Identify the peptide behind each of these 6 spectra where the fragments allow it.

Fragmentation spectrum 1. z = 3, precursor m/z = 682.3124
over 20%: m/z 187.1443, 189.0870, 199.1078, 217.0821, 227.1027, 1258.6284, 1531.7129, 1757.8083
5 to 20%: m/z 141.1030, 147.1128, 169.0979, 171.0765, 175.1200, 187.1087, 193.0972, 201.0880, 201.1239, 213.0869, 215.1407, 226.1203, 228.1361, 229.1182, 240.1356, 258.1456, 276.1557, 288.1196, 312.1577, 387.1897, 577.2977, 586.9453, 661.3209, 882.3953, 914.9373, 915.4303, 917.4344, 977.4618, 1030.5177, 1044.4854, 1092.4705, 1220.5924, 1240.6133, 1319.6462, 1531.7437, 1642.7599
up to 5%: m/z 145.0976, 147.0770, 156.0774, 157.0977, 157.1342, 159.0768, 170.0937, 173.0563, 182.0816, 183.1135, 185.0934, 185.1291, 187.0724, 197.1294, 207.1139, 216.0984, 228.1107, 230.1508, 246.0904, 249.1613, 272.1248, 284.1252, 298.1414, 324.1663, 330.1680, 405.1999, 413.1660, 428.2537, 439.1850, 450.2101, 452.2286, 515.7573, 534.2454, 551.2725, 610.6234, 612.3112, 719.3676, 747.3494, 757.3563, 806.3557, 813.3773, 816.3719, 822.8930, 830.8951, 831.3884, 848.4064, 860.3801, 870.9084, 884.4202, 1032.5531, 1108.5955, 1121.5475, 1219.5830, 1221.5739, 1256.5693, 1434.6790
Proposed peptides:
#1 TDAPQ[Deamidated]PDVKDEEGKEEEK (prob. 95%)
Monoisotopic mass: 2043.9120 Da; Intensity explained: 57%; Cleavages seen: 13 of 17; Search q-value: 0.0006; Organism: Mus musculus; Residues the ladder does not order: T1-D2, V8-K9, D10-E11, G13-K14
Peak annotations: y13 at 1531.71, b2 at 217.08, y15 at 1757.81, int PQ[Deamidated] at 227.10, a2 at 189.09, int PQ[Deamidated]-CO at 199.11, b3 at 288.12, y11 at 1319.65, y14-H2O at 1642.76, y2 at 276.16, y1 at 147.11, int PD at 213.09, y2-H2O at 258.15, y9 at 1092.47, y16++ at 914.94, int PDV at 312.16, y3-H2O at 387.19, int AP-CO at 141.10, int AP at 169.10, y4 at 534.25, y13-H2O++ at 757.36, y6 at 719.37, int PQ[Deamidated]PD at 439.19, y12 at 1434.68, int APQ[Deamidated] at 298.14, int DAP at 284.13, y3 at 405.20, y15-NH3++ at 870.91, y7 at 848.41, y7-NH3 at 831.39, y14++ at 830.90, int DA-CO at 159.08, b14-H2O++ at 747.35, int DA at 187.07, int PD-CO at 185.09, int DAPQ[Deamidated] at 413.17

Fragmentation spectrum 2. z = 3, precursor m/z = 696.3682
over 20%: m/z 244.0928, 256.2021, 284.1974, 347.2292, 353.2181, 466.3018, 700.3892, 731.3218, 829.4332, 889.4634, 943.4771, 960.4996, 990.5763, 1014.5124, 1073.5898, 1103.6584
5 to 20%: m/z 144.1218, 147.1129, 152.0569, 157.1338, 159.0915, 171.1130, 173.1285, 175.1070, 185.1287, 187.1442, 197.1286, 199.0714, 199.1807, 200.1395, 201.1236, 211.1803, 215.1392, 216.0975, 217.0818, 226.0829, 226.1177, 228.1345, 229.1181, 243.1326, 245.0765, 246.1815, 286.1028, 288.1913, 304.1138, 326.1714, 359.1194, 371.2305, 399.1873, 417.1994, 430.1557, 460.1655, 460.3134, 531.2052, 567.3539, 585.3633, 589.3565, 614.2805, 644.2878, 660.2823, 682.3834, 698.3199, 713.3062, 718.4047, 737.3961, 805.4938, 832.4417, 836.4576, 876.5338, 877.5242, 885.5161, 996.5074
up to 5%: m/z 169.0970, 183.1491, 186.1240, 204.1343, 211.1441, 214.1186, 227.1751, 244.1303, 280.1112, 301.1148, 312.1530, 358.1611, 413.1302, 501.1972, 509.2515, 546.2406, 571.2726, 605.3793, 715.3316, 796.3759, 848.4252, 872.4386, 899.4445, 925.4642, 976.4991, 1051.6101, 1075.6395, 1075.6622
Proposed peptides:
#1 [Carbamidomethyl]-LISLTDENALAGNEELTVK (prob. 90%)
Monoisotopic mass: 2086.0794 Da; Intensity explained: 66%; Cleavages seen: 17 of 18; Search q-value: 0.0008; Organism: Mus musculus; Residues the ladder does not order: L4-T5
Peak annotations: y9 at 960.50, a2 at 256.20, y8 at 889.46, b9 at 1014.51, b2 at 284.20, b7 at 829.43, b8 at 943.48, b6 at 700.39, int EN at 244.09, y3 at 347.23, b4-H2O at 466.30, y10 at 1073.59, b3-H2O at 353.22, y1 at 147.11, int LT-CO at 187.14, int IS at 201.12, b5 at 585.36, b3 at 371.23, int EN-H2O at 226.08, y4 at 460.31, b1 at 171.11, int IS-CO at 173.13, int AL-CO at 157.13, int EL at 243.13, y5 at 589.36, y7 at 832.44, int LT at 215.14, int DE at 245.08, int LT-H2O at 197.13, int AL at 185.13, y2 at 246.18, int TD at 217.08, y6 at 718.40, int SLTD at 417.20, int EN-CO at 216.10, int DENA at 430.16, int DEN at 359.12, b6-H2O at 682.38, b5-H2O at 567.35, int TD-H2O at 199.07, b9-H2O at 996.51, int TDEN at 460.17, y8-NH3 at 872.44, b8-H2O at 925.46, int GNE at 301.11

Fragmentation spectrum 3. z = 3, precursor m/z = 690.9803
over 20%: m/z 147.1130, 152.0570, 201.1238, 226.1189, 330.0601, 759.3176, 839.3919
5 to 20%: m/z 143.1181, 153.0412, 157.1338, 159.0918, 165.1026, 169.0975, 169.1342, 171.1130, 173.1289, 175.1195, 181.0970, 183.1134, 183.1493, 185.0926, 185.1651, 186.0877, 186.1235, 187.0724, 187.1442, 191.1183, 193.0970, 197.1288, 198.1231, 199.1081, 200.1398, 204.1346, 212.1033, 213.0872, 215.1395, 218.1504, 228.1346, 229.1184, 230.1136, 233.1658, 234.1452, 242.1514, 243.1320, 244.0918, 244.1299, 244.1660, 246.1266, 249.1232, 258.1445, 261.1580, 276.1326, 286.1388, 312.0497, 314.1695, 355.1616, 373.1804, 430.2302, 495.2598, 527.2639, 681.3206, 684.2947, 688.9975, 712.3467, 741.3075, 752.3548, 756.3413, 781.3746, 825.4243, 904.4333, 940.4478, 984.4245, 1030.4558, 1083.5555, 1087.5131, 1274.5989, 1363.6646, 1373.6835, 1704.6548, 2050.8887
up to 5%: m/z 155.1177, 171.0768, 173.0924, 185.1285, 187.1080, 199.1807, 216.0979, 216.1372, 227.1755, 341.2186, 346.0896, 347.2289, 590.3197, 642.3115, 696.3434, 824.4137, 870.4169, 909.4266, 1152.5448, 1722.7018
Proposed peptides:
#1 [Carbamidomethyl]-DKDDDLPQFTSAGESFNK (prob. 50%)
#2 DK[Carbamidomethyl]DDDLPQFTSAGESFNK (prob. 5%)
#3 DKDDD[Carbamidomethyl]LPQFTSAGESFNK (prob. 5%)
#4 DKDD[Carbamidomethyl]DLPQFTSAGESFNK (prob. 5%)
#5 other (prob. 35%)
Peak annotations (top candidate): b6 at 759.32, y8 at 839.39, y1 at 147.11, y9 at 940.45, y2 at 261.16, y6 at 681.32, b8 at 984.42, y7 at 752.35, y10 at 1087.51, y4 at 495.26, y2-NH3 at 244.13, b6-H2O at 741.31

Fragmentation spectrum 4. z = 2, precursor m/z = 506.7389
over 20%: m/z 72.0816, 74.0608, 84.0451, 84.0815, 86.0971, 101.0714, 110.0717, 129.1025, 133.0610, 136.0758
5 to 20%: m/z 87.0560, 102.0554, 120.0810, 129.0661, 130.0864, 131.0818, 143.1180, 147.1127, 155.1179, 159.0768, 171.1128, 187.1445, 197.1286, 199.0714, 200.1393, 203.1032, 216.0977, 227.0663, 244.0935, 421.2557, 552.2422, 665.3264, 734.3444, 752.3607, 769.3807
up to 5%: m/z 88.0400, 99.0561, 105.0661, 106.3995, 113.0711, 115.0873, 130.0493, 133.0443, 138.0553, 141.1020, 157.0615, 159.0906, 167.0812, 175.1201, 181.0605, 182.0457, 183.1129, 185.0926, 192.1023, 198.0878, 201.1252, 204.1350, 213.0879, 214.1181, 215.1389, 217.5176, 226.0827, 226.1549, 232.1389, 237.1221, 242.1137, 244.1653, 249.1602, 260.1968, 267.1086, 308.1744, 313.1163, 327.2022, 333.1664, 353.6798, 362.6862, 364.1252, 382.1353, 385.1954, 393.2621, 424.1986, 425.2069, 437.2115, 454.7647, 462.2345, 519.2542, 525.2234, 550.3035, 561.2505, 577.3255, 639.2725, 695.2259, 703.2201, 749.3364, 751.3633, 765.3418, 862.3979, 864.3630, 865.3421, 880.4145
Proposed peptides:
#1 LGIHEDSQN (prob. 98%)
Monoisotopic mass: 1011.4621 Da; Intensity explained: 48%; Cleavages seen: 6 of 8; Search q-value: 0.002; Organism: Mus musculus; Residues the ladder does not order: L1-G2, I3-H4
Peak annotations: Imm-L/I at 86.10, y1 at 133.06, Imm-E-H2O at 84.05, Imm-H at 110.07, Imm-Q at 101.07, Imm-N at 87.06, a2 at 143.12, y2-NH3 at 244.09, Imm-E at 102.06, b6 at 665.33, b4 at 421.26, b7 at 752.36, b7-H2O at 734.34, b2 at 171.11, a4 at 393.26, b5 at 550.30, Imm-D at 88.04, int HED at 382.14, b8 at 880.41, int HED-H2O at 364.13, b6++ at 333.17, b8-H2O at 862.40, int GIH at 308.17, int GIHE at 437.21

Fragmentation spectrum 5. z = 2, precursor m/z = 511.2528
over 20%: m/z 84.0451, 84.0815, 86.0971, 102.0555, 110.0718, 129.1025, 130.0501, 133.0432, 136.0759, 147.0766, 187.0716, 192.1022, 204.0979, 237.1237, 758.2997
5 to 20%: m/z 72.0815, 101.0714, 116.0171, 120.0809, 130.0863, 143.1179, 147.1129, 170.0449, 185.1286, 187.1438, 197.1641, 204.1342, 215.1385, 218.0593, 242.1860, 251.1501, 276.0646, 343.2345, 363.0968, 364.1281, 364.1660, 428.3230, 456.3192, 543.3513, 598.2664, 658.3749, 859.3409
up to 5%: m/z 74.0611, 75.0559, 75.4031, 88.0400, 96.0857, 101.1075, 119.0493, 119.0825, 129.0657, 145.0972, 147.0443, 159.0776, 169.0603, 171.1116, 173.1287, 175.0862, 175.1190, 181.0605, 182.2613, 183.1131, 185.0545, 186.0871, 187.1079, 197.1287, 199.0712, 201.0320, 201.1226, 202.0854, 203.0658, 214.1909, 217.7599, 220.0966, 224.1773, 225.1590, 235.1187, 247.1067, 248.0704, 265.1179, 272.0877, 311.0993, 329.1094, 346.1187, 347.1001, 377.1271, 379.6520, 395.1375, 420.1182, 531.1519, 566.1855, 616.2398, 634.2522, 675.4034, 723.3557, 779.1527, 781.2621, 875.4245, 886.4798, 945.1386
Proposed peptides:
#1 KITISDC[Carbamidomethyl]GQ (prob. 99%)
Monoisotopic mass: 1020.4910 Da; Intensity explained: 46%; Cleavages seen: 7 of 8; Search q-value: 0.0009; Organism: Mus musculus; Residues the ladder does not order: K1-I2
Peak annotations: Imm-K-NH3 at 84.08, y1 at 147.08, y1-NH3 at 130.05, Imm-C(cam) at 133.04, y2-NH3 at 187.07, y2 at 204.10, Imm-Q-NH3 at 84.05, Imm-L/I at 86.10, b4 at 456.32, int SDC[Carbamidomethyl] at 363.10, Imm-Q at 101.07, a4 at 428.32, y3 at 364.13, b3 at 343.23, b6 at 658.37, b2 at 242.19, b5 at 543.35, y2-H2O at 186.09, a1 at 101.11, int SDC[Carbamidomethyl]G at 420.12, Imm-T at 74.06, y1-H2O at 129.07, a2 at 214.19, y3-NH3 at 347.10, y3-H2O at 346.12, b8 at 875.42, Imm-D at 88.04, y5 at 566.19, b2-H2O at 224.18, b2-NH3 at 225.16

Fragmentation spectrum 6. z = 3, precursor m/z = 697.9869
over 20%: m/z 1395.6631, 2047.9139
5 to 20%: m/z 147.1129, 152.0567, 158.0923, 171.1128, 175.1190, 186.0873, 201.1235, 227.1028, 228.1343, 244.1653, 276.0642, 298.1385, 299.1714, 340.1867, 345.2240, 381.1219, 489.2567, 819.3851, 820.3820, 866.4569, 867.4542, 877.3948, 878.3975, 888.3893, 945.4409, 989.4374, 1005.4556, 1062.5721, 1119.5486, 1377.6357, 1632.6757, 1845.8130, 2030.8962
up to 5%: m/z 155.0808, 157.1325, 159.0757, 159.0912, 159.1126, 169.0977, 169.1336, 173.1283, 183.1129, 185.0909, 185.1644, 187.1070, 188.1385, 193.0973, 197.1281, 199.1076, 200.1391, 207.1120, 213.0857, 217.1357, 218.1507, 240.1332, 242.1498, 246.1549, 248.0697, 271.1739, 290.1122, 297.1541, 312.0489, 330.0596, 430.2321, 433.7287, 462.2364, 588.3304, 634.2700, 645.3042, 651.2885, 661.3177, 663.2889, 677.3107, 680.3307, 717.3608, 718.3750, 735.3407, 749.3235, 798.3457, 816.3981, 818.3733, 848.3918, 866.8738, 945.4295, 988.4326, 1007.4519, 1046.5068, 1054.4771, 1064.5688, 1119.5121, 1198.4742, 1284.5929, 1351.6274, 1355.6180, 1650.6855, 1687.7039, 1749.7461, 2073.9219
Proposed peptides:
#1 NALVSHLDGTTPVC[Carbamidomethyl]EDIGR + a calcium ion in place of two protons (+37.947 Da) (site open) (prob. 75%)
#2 other (prob. 25%)
Peak annotations: b3 at 299.17, y1 at 175.12, y3 at 345.22, a2 at 158.09, b2 at 186.09, y8 at 945.44, b8 at 888.39, y6 at 749.32, y7 at 848.39, a3 at 271.17, y17-NH3++ at 945.43

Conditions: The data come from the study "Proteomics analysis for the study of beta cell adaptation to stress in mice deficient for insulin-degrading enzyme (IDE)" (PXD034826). Sampled organism(s): Mus musculus. The protein sample was treated with trypsin for digestion. Analysis was carried out on timsTOF. Fragment m/z values are singly charged equivalents where a charge could be assigned, and as recorded otherwise.